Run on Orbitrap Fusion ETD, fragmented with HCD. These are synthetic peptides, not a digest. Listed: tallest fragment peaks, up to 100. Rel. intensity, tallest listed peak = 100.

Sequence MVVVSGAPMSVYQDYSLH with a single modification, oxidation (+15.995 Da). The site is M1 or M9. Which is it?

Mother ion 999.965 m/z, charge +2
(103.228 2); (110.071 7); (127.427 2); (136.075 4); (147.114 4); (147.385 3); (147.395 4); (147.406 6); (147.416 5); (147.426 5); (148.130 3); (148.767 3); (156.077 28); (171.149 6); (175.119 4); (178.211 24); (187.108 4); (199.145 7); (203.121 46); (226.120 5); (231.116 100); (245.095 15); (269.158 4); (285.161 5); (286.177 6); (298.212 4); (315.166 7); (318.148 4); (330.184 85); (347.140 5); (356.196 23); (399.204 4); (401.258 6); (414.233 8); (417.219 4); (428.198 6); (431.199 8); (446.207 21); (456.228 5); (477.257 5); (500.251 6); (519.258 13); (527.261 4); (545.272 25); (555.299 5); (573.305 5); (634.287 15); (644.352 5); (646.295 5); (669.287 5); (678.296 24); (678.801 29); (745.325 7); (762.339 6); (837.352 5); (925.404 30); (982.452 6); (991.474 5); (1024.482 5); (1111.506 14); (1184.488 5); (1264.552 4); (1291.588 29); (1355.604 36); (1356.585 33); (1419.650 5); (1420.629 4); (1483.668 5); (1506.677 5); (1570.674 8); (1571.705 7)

M9 carries the modification: MVVVSGAPM[Oxidation]SVYQDYSLH. Supporting ion data: b2 at 231.116, b3 at 330.184 and y11 at 1355.604. Fit: M9, not M1.

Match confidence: almost certain
Marked peaks: 156.077 [y1] | 269.158 [y2] | 356.196 [y3] | 519.258 [y4] | 634.287 [y5] | 762.339 [y6] | 925.404 [y7] | 1024.482 [y8] | 1111.506 [y9] | 1355.604 [y11] | 678.296 [y11 2+] | 1483.668 [y13] | 1570.674 [y14] | 231.116 [b2] | 330.184 [b3] | 573.305 [b6] | 644.352 [b7] | 745.325 [y6-NH3] | 1291.588 [y11-CH4SO] | 646.295 [y11-CH4SO 2+] | 669.287 [y11-H2O 2+] | 1419.650 [y13-CH4SO] | 1506.677 [y14-CH4SO] | 555.299 [b6-H2O] | 203.121 [a2] | 991.474 [precursor-NH3 2+] | 171.149 [internal VV-CO] | 187.108 [internal VS] | 199.145 [internal VV] | 226.120 [internal GAP] | 245.095 [internal PM[Oxidation]] | 286.177 [internal VVS] | 298.212 [internal VVV] | 315.166 [internal VSGA] | 431.199 [internal PM[Oxidation]SV] | 110.071 [H immonium] | 136.075 [Y immonium] | 678.801 [y11 2+ M+1] | 1356.585 [y11 M+1]